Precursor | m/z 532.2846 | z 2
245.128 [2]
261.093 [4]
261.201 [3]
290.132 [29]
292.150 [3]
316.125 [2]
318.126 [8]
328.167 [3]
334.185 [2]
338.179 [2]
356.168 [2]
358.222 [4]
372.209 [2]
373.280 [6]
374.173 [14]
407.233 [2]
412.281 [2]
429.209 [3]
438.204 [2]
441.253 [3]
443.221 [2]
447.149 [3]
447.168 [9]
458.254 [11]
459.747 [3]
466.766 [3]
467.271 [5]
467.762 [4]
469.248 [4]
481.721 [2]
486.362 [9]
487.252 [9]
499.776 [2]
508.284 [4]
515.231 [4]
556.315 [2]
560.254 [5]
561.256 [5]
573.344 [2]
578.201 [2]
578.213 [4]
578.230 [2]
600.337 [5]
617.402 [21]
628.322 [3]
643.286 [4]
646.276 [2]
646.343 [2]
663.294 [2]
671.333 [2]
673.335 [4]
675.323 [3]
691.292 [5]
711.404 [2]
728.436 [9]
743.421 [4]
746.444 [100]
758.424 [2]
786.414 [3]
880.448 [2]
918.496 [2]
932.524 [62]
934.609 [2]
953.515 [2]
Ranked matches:
- MWEMLLLK 0.99
Modified residues: none
Theoretical neutral mass: 1062.5606 Da
Mass error: -5.6 ppm
Explained intensity: 68%
Backbone bonds with an ion: 5 of 7
Neutral mass: 1062.555 Da
Order not shown by the fragments: L6-K8
Peaks accounted for: 290.132 (a_2); 318.126 (b_2); 373.280 (y_3); 374.173 (int EML); 447.168 (b_3); 458.254 (y_7-17^2); 466.766 (y_7^2); 486.362 (y_4); 560.254 (int WEML); 578.213 (b_4); 617.402 (y_5); 663.294 (a_5); 691.292 (b_5); 728.436 (y_6-18); 746.444 (y_6); 932.524 (y_7)

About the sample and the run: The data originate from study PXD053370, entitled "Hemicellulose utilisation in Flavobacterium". In terms of species, the sample is from Flavobacterium sp. F52. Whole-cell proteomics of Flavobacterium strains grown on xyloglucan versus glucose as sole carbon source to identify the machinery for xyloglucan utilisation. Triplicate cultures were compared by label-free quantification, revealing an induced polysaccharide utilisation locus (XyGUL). The sample: material: whole cells; medium: minimal A medium with glucose. The proteins underwent trypsin digestion. Instrument: Orbitrap Fusion.